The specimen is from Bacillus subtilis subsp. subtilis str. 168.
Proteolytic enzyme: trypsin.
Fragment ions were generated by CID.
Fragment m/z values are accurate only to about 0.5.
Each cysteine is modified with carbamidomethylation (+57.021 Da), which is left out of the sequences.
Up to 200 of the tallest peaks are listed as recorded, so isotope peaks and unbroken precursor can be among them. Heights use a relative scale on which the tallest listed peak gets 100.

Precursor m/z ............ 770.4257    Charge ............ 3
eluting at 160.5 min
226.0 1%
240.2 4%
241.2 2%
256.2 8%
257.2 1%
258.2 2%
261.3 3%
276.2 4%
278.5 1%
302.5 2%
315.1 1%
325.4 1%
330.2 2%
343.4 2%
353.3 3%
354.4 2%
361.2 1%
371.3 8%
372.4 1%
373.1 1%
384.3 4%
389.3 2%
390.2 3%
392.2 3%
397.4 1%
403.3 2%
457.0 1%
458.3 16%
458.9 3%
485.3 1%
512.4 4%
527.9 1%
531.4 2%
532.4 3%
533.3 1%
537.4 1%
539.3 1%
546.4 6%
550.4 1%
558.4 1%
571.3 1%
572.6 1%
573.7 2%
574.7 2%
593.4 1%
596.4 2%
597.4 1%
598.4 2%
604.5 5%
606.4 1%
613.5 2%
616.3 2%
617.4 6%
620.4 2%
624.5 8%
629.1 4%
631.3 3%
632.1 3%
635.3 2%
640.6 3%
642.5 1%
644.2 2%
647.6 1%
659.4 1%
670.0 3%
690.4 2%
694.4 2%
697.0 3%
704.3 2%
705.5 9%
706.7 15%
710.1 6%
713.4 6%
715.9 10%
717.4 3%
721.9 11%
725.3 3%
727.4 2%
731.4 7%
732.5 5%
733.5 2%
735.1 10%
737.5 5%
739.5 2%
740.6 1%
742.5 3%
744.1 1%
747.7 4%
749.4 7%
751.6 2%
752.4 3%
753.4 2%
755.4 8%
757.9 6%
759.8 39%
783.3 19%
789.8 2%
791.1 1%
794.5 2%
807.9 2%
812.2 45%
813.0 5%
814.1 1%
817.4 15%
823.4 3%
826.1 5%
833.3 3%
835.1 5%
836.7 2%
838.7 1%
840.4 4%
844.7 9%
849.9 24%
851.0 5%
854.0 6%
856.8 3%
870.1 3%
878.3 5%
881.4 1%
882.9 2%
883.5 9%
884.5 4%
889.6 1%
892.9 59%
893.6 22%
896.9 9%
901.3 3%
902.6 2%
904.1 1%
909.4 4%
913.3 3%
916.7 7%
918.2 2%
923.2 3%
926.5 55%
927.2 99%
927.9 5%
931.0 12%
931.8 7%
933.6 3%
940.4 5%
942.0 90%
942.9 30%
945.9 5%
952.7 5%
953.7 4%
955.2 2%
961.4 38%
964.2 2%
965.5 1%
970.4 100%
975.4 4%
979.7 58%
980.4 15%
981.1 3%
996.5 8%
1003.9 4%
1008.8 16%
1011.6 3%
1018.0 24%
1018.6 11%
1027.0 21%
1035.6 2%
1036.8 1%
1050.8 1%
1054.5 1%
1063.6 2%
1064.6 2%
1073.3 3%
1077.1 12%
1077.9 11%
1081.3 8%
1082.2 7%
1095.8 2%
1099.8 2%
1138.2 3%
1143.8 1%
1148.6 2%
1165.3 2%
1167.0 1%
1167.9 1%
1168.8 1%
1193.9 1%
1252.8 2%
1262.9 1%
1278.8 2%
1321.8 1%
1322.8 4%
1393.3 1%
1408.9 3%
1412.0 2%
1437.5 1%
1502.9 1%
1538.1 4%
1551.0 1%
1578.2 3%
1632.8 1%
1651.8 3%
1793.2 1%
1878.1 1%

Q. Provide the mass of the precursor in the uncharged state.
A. The m/z less the proton mass (1.00728), all multiplied by 3, is 2308.255 Da.

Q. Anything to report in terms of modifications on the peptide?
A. Yes. On the peptide: carbamylation on the N-terminus.

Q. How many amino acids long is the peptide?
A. 21 residues in total.

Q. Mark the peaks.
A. b2-H2O+ = 240.2, y2+ = 276.2, b3-H2O+ = 353.3, y3+ = 389.3, b4+ = 458.3, y11++ = 629.1, y13++ = 749.4, y7-NH3+ = 755.4, b8+ = 812.2, b8+ isotope = 813.0, b15-H2O++ or b15-NH3++ = 817.4, b15++ = 826.1, y8-H2O+ = 883.5, y17++ = 926.5, b9+ = 940.4, b18++ = 961.4, y18++ = 970.4, b19-H2O++ = 1008.8, y19++ = 1027.0, y20++ = 1077.1, b13+ = 1408.9

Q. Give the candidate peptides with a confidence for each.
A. (+43.01)-ITLSPEGAQLLLEEIQAALKE (0.90)

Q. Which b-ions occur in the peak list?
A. b4, b8, b9, b13, b15 and b18.

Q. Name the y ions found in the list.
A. y2, y3, y11, y13, y17, y18, y19 and y20.

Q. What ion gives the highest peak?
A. m/z 970.4: y18++, the last 18 residues (SPEGAQLLLEEIQAALKE), charge 2+.